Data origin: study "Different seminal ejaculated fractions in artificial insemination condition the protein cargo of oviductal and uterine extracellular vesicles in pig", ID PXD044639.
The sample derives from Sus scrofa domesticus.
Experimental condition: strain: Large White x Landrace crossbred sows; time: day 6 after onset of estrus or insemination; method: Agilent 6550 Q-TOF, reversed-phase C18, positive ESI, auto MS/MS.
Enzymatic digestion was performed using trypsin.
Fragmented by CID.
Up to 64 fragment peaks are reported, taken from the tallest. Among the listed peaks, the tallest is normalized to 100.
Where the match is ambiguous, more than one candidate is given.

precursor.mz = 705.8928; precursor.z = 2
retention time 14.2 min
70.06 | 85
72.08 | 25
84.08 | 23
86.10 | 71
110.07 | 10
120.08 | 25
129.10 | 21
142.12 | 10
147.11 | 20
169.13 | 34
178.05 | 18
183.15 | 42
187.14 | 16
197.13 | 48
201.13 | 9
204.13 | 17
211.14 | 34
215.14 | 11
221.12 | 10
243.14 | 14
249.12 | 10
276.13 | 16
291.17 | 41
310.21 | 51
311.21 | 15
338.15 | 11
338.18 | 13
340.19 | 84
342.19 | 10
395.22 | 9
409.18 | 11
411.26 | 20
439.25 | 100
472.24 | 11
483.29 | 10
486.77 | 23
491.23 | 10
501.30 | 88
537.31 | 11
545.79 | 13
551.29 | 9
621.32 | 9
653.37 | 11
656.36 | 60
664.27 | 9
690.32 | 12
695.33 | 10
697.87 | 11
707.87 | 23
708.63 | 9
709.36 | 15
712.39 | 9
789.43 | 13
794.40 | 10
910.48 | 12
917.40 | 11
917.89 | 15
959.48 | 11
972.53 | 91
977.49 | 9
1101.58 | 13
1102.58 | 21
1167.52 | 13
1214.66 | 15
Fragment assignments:
439.25: b4
972.53: y10
501.30: y5
70.06: Imm-P
340.19: internal-PLE
86.10: Imm-L/I
656.36: y13²⁺
310.21: b3
197.13: b2
183.15: internal-PL-CO
291.17: y3
211.14: internal-PL
169.13: a2
72.08: Imm-V
486.77: y10²⁺
84.08: Imm-K-NH3
129.10: y1-H2O
147.11: y1
411.26: a4
204.13: y2
1214.66: y12
243.14: internal-LE
1101.58: y11
910.48: b9
215.14: internal-LE-CO
483.29: y5-H2O
551.29: y11²⁺
Sequence: VPLEPSTSVPLSGK (confidence 99%)
Formula: C63H107N15O21
Explained intensity: 70%
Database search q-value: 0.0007
Precursor neutral mass: 1409.771 Da
Residues whose order the peaks leave open: P5-V9, P10-L11